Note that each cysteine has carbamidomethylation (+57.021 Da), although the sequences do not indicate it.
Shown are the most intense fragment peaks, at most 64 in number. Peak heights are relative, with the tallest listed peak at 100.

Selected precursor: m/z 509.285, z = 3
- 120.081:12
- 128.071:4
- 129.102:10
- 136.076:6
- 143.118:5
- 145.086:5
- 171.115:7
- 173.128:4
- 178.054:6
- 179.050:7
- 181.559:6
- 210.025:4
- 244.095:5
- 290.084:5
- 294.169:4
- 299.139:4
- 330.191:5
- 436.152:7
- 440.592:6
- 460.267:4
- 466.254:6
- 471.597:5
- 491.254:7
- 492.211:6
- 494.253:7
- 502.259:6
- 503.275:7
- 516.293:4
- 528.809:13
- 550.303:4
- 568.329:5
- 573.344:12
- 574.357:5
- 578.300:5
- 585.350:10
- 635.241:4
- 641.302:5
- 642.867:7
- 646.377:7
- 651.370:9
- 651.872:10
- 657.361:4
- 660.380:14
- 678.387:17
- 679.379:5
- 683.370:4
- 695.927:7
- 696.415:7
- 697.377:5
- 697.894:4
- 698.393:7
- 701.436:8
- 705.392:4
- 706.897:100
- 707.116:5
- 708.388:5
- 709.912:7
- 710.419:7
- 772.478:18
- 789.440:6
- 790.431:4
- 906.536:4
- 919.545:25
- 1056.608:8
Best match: IGADLHFAKGLREV
Match confidence: secure, 99%
Theoretical neutral mass: 1524.8413 Da; Explained intensity: 49%; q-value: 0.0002; From protein: Phospholipid transfer protein (PLTP, P55058); Position in protein: 458-471; Order not shown by the fragments: G10-V14
Annotation: 573.34 (y(5)), 701.44 (y(6)), 772.48 (y(7)), 919.55 (y(8)), 1056.61 (y(9)), 528.81 (y(9)^2+), 585.35 (y(10)^2+), 642.87 (y(11)^2+), 678.39 (y(12)^2+), 706.90 (y(13)^2+), 471.60 (y(13)^3+), 171.12 (b(2)), 697.89 (y(13)-18^2+), 698.39 (y(13)-17^2+), 143.12 (a(2)), 244.10 (GAD internal), 120.08 (F immonium)

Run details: Sample species: Homo sapiens. Sample conditions: material: tear fluid; extract: endogenous peptides (10 kDa filtrate). These are peptides measured without any protease digest. Fragmentation: HCD; instrument: Orbitrap Eclipse.